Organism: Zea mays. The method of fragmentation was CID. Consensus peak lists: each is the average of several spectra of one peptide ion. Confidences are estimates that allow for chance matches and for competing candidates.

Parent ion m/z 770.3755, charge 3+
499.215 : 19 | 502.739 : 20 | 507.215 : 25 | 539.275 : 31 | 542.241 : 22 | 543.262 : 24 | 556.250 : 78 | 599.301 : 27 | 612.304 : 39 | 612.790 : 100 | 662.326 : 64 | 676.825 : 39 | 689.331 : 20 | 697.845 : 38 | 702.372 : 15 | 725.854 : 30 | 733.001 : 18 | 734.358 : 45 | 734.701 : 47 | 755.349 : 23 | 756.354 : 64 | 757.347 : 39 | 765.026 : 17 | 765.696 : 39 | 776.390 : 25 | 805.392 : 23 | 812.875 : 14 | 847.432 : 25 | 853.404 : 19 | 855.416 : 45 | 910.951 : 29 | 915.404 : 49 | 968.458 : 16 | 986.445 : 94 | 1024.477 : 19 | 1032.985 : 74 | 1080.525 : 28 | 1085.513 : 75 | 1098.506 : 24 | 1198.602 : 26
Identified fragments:
ion	m/z
y5	539.275
y10^2+	543.262
b9^2+	556.250
b10^2+	612.790
b11^2+	662.326
b12-NH3^2+	689.331
b12^2+	697.845
b13^2+	755.349
y16^2+	910.951
y8	915.404
y17^2+	968.458
y9	986.445
y18-NH3^2+	1024.477
y18^2+	1032.985
y10	1085.513
y19^2+	1098.506
y11	1198.602
Peptide: LMEN[+0.9840]EKHEVIVADNFFTGSK
Certainty: 99%
Chemical formula: C102H157N25O34S | Calculated mass: 2308.1045 Da | Residues the ladder does not order: E5-V9, N14-F15, F16-K20